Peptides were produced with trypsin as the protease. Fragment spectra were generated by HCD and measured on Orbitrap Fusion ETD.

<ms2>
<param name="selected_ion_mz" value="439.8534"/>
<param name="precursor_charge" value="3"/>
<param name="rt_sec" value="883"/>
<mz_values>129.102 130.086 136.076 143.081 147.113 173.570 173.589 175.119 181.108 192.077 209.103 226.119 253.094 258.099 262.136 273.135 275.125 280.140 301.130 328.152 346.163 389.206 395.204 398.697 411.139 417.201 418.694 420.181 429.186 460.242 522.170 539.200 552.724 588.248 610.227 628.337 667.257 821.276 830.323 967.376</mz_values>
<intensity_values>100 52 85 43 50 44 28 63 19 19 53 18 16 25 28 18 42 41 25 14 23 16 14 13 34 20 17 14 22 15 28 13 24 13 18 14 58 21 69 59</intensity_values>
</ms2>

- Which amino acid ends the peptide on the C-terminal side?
  Lysine (K)

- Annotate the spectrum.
  147.113 = y1 +K; 262.136 = y2 +D; 411.139 = y3 +C[Methylthio]; 539.200 = y4 +Q; 610.227 = y5 +A; 667.257 = y6 +G; 830.323 = y7 +Y; 967.376 = y8 +H; 552.724 = y9(2+) +H; 588.248 = y10(2+) +A; 143.081 = b2 +AA; 129.102 = y1-H2O; 130.086 = y1-NH3; 522.170 = y4-NH3; 181.108 = AH-CO internal; 209.103 = AH internal; 273.135 = HY-CO internal; 275.125 = HH internal; 280.140 = AAH internal; 301.130 = HY internal; 346.163 = AHH internal; 417.201 = AAHH internal; 136.076 = immonium Y

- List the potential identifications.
  AAAHHYGAQC[Methylthio]DK
Match confidence: confident
Runners-up: none found

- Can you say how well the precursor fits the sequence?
  The deviation from the calculated m/z of 439.8536 is -0.5 ppm.

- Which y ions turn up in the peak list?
  y1, y2, y3, y4, y5, y6, y7, y8, y9 and y10.

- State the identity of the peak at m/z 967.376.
  At m/z 967.376 the ion is y8, which denotes the last 8 residues (HYGAQCDK), charge 1+.

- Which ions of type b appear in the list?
  b2.